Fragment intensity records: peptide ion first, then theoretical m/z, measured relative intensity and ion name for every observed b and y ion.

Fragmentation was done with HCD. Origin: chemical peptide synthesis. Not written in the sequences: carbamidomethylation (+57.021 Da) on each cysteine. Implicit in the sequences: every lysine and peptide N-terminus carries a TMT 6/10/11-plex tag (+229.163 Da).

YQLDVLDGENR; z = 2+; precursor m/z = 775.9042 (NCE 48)
- 961.556 | 10 b6
- 917.432 | 20 y8
- 848.472 | 110 b5
- 802.405 | 140 y7
- 749.403 | 809 b4
- 703.337 | 30 y6
- 634.376 | 100 b3
- 590.253 | 40 y5
- 521.292 | 480 b2
- 475.226 | 999 y4
- 418.204 | 30 y3
- 393.234 | 549 b1
- 289.162 | 699 y2
- 175.119 | 609 y1

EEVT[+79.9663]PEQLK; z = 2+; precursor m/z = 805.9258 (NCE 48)
- 1024.528 | 20 y6
- 843.514 | 110 y5
- 746.461 | 40 y4
- 617.418 | 90 y3
- 587.324 | 240 b3
- 489.360 | 200 y2
- 488.255 | 999 b2
- 376.276 | 460 y1
- 359.213 | 819 b1

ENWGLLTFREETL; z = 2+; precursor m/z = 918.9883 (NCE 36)
- 1478.764 | 370 y12
- 1364.721 | 270 y11
- 1190.641 | 100 b8
- 1178.642 | 539 y10
- 1121.620 | 110 y9
- 1043.572 | 340 b7
- 1008.536 | 240 y8
- 942.525 | 619 b6
- 895.452 | 280 y7
- 853.441 | 210 b12^2+
- 829.441 | 999 b5
- 802.917 | 450 b11^2+
- 794.404 | 170 y6
- 738.396 | 200 b10^2+
- 716.357 | 719 b4
- 673.875 | 290 b9^2+
- 659.335 | 310 b3
- 647.336 | 110 y5
- 473.256 | 759 b2
- 359.213 | 859 b1
- 233.150 | 180 y2
- 132.102 | 80 y1

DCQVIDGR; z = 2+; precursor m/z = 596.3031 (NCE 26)
- 1017.487 | 30 b7
- 960.466 | 849 b6
- 847.409 | 70 y7
- 845.439 | 80 b5
- 732.355 | 70 b4
- 633.286 | 40 b3
- 559.320 | 10 y5
- 347.167 | 20 y3
- 345.197 | 70 b1
- 232.140 | 999 y2
- 175.119 | 30 y1

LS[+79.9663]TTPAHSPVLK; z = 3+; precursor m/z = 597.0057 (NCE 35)
- 1017.497 | 10 b7
- 909.572 | 20 y6
- 880.438 | 210 b6
- 772.513 | 300 y5
- 712.348 | 70 b4
- 685.481 | 999 y4
- 650.829 | 10 b10^2+
- 611.300 | 10 b3
- 588.428 | 170 y3
- 552.768 | 150 b8^2+
- 539.335 | 30 y8^2+
- 510.253 | 40 b2
- 509.252 | 170 b7^2+
- 489.360 | 500 y2
- 455.290 | 50 y6^2+
- 386.760 | 30 y5^2+
- 376.276 | 400 y1
- 343.254 | 170 b1

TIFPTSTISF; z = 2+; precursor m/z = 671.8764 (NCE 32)
- 1090.635 | 170 b8
- 977.551 | 679 b7
- 876.503 | 250 b6
- 789.471 | 450 b5
- 591.370 | 999 b3
- 444.302 | 160 b2
- 331.218 | 30 b1
- 253.118 | 340 y2
- 166.086 | 190 y1

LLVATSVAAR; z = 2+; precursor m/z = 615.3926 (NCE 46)
- 887.531 | 160 y9
- 814.524 | 130 b6
- 774.447 | 150 y8
- 727.492 | 210 b5
- 675.378 | 160 y7
- 626.444 | 450 b4
- 604.341 | 80 y6
- 555.407 | 749 b3
- 503.294 | 110 y5
- 456.338 | 889 b2
- 416.262 | 90 y4
- 343.254 | 969 b1
- 317.193 | 120 y3
- 246.156 | 120 y2
- 175.119 | 999 y1

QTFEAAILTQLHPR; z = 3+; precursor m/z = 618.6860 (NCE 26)
- 1445.820 | 50 b11
- 1332.736 | 10 b10
- 1204.677 | 30 b9
- 1119.663 | 20 y10
- 1103.630 | 110 b8
- 1048.626 | 50 y9
- 990.546 | 480 b7
- 977.589 | 170 y8
- 877.462 | 999 b6
- 864.505 | 649 y7
- 840.470 | 10 b13^2+
- 806.425 | 300 b5
- 791.943 | 500 b12^2+
- 751.421 | 909 y6
- 735.387 | 220 b4
- 650.373 | 350 y5
- 606.345 | 70 b3
- 560.335 | 30 y10^2+
- 524.817 | 60 y9^2+
- 522.315 | 270 y4
- 489.298 | 140 y8^2+
- 459.276 | 40 b2
- 432.756 | 250 y7^2+
- 409.231 | 450 y3
- 376.214 | 190 y6^2+
- 358.229 | 10 b1
- 325.690 | 30 y5^2+
- 272.172 | 599 y2
- 261.661 | 10 y4^2+
- 205.119 | 20 y3^2+
- 175.119 | 50 y1
- 120.081 | 30 immonium F

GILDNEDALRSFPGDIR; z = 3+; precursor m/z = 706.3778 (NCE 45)
- 1170.620 | 10 b9
- 1057.536 | 50 b8
- 986.499 | 140 b7
- 915.971 | 10 y16^2+
- 915.465 | 20 b15^2+
- 871.472 | 40 b6
- 791.405 | 60 y7
- 742.430 | 80 b5
- 704.373 | 20 y6
- 663.864 | 20 b10^2+
- 628.387 | 210 b4
- 566.317 | 20 y10^2+
- 557.304 | 70 y5
- 513.360 | 110 b3
- 400.276 | 180 b2
- 288.203 | 999 y2
- 287.192 | 160 b1
- 175.119 | 430 y1

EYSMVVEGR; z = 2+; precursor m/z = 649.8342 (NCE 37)
- 1067.528 | 200 b7
- 940.456 | 410 y8
- 938.485 | 290 b6
- 839.417 | 769 b5
- 777.392 | 180 y7
- 740.349 | 829 b4
- 690.360 | 80 y6
- 609.308 | 380 b3
- 559.320 | 60 y5
- 522.276 | 150 b2
- 460.251 | 70 y4
- 361.183 | 80 y3
- 359.213 | 380 b1
- 232.140 | 999 y2
- 175.119 | 360 y1

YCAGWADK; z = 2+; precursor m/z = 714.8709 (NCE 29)
- 1053.466 | 739 b7
- 1036.508 | 350 y7
- 938.439 | 80 b6
- 876.478 | 190 y6
- 867.402 | 160 b5
- 805.441 | 270 y5
- 748.419 | 50 y4
- 681.323 | 70 b4
- 624.301 | 170 b3
- 562.340 | 210 y3
- 553.264 | 120 b2
- 491.303 | 80 y2
- 393.234 | 320 b1
- 376.276 | 999 y1